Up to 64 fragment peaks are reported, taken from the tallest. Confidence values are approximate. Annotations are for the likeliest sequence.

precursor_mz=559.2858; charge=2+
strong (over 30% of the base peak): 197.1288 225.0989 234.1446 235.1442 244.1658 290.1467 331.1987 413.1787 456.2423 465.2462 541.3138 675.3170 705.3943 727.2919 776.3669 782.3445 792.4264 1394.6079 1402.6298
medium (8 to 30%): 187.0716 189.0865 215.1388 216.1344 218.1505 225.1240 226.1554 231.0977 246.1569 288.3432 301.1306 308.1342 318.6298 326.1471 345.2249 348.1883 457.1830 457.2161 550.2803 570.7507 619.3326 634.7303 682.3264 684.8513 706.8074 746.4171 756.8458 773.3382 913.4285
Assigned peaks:
705.3943 → y6
792.4264 → y7
234.1446 → y2
465.2462 → y8++
413.1787 → b4
456.2423 → y8-H2O++
326.1471 → b3
189.0865 → b2
348.1883 → y3
308.1342 → b3-H2O
216.1344 → y2-H2O
550.2803 → parent-H2O++
Hits: {"TSHSPFLNSK": "99%"}
Molecular formula: C49H76N14O16
Monoisotopic mass: 1116.5564 Da
Matched intensity: 29%
Cleavages seen: 5 of 9
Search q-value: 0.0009
Precursor neutral mass: 1116.557 Da

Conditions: The biological material was derived from Saccharomyces cerevisiae. Sample conditions: material: affinity pull-down eluate. Enzymatic digestion was performed using trypsin. Instrument | Orbitrap Fusion Lumos. Where isotope peaks gave a fragment's charge, it was converted to its singly charged m/z.